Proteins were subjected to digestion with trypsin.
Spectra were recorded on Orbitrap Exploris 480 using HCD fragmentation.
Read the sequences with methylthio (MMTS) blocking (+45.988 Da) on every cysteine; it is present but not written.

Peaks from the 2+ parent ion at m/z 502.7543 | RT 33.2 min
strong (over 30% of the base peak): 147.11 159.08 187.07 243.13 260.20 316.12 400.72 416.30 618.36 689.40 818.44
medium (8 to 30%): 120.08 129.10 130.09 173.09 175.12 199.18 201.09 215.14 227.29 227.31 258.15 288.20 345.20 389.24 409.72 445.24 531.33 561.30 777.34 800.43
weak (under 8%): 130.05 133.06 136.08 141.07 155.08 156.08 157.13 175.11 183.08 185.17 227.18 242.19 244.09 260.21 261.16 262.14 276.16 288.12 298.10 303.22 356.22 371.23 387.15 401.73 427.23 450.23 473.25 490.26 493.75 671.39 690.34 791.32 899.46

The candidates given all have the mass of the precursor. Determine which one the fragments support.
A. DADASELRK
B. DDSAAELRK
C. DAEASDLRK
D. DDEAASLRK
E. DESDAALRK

C.

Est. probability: 99%
Peak assignments:
* 129.10 = y1-H2O
* 130.09 = y1-NH3
* 147.11 = y1
* 159.08 = a2
* 173.09 = AE-CO internal
* 183.08 = AE-H2O internal
* 187.07 = b2
* 201.09 = AE internal
* 288.12 = a3
* 298.10 = b3-H2O
* 303.22 = y2
* 316.12 = b3
* 345.20 = y6(2+)
* 387.15 = b4
* 400.72 = y7-H2O(2+)
* 409.72 = y7(2+)
* 416.30 = y3
* 445.24 = y8(2+)
* 493.75 = prec-H2O(2+)
* 531.33 = y4
* 618.36 = y5
* 671.39 = y6-H2O
* 689.40 = y6
* 800.43 = y7-H2O
* 818.44 = y7